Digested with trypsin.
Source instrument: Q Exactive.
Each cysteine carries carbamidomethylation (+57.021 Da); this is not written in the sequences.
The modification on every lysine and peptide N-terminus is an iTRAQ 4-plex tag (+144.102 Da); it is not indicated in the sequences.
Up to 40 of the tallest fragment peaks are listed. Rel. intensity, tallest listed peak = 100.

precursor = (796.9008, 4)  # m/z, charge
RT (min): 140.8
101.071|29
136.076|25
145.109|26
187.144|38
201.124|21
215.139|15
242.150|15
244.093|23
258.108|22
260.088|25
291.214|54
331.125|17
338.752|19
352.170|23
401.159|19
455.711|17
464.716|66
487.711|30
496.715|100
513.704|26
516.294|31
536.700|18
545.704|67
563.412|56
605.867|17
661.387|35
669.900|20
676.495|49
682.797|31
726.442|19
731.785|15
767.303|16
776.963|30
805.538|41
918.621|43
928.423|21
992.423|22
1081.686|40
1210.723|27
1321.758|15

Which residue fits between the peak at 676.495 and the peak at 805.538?
Taking the difference yields 129.043, in agreement with glutamate (E), residue mass 129.043.

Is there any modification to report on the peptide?
Yes. Modification entry: phosphorylation on S3 and oxidation on M4.

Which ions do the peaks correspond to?
y1	291.214
y2	563.412
y3	676.495
y3^2	338.752
y4	805.538
y5	918.621
y6	1081.686
y7	1210.723
y7^2	605.867
y8^2	669.900
y9^2	726.442
y10^2	776.963
b5^2	401.159
b8^2	545.704
b12^2	731.785
b13^2	767.303
y8-NH3	1321.758
y8-NH3^2	661.387
b5-H3PO4^2	352.170
b8-H3PO4	992.423
b8-H3PO4^2	496.715
b8-H2O^2	536.700
b12-H3PO4^2	682.797
TL-CO internal	187.144
LS internal	201.124
TL internal	215.139
LQ internal	242.150
DGA internal	244.093
QE internal	258.108
SDG internal	260.088
SDGA internal	331.125
Imm-Q	101.071
Imm-Y	136.076
intact tag	145.109

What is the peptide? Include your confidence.
ARS[+79.9663]M[+15.9949]DSSDLSDGAVTLQEYLELKK
P(correct): 95%
Next best: -

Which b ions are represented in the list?
b5, b8, b12 and b13.